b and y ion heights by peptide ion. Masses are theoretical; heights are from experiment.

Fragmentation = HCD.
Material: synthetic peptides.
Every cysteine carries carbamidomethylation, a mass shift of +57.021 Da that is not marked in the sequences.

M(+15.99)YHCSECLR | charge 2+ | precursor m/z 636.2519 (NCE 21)
175.119 | 4 (y1); 311.106 | 8 (b2); 448.165 | 20 (b3); 448.234 | 5 (y3); 481.203 | 100 (y7++); 608.196 | 6 (b4)
664.308 | 19 (y5); 824.339 | 33 (y6); 961.398 | 27 (y7); 1097.385 | 7 (b8)

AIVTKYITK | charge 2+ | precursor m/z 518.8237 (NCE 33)
147.113 | 21 (y1); 185.128 | 100 (b2); 248.160 | 26 (y2); 284.197 | 12 (b3); 326.705 | 3 (y5++); 361.245 | 16 (y3)
377.229 | 13 (y6++); 385.245 | 6 (b4); 426.763 | 59 (y7++); 483.305 | 17 (y8++); 513.340 | 2 (b5); 524.308 | 27 (y4)
652.403 | 21 (y5); 676.403 | 5 (b6); 753.451 | 58 (y6); 789.487 | 3 (b7); 852.519 | 71 (y7); 890.535 | 1 (b8)
965.603 | 2 (y8)

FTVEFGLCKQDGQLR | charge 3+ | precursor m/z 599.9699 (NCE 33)
175.119 | 52 (y1); 249.123 | 47 (b2); 288.203 | 10 (y2); 473.283 | 45 (y4); 502.751 | 18 (y8++); 587.803 | 37 (y10++)
588.310 | 49 (y5); 661.338 | 100 (y11++); 716.369 | 73 (y6); 725.859 | 66 (y12++); 775.393 | 85 (y13++); 825.917 | 37 (y14++)
844.464 | 27 (y7); 1004.494 | 26 (y8)